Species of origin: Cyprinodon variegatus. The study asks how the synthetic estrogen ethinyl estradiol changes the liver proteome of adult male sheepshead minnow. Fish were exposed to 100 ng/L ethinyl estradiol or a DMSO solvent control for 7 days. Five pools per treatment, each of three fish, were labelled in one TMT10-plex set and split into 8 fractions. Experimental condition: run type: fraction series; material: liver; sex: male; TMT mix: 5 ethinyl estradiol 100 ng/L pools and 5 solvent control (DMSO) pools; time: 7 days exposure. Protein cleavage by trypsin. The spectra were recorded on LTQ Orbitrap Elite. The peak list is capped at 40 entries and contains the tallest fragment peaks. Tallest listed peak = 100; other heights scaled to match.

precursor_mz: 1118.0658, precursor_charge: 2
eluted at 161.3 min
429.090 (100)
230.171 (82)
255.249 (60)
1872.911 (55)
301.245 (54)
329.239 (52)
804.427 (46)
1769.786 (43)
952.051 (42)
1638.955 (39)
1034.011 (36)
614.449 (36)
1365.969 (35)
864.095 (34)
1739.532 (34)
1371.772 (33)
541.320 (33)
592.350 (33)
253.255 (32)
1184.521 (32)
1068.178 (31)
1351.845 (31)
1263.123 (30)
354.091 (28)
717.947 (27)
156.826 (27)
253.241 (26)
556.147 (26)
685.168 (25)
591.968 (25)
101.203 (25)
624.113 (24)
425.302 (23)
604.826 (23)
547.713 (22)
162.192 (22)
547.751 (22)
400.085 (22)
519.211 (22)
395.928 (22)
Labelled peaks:
m/z 592.350: y3 +SEK(+229.16)
m/z 804.427: y5 +PD
m/z 329.239: b1 +(+229.16)-V
m/z 541.320: b3 +PD
m/z 301.245: a1
m/z 230.171: cleaved tag
First choice: (+229.16)-VPDPYSWLEDPDSEK(+229.16)
ID confidence: 90%
Also possible: nothing close
Elemental formula: C96[13C]8H153N19[15N]2O33 | Matched intensity: 21% | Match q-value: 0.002 | Protein match: Prolyl endopeptidase (A0A3Q2C866) | Protein positions: 23-37 | Precursor neutral mass: 2234.117 Da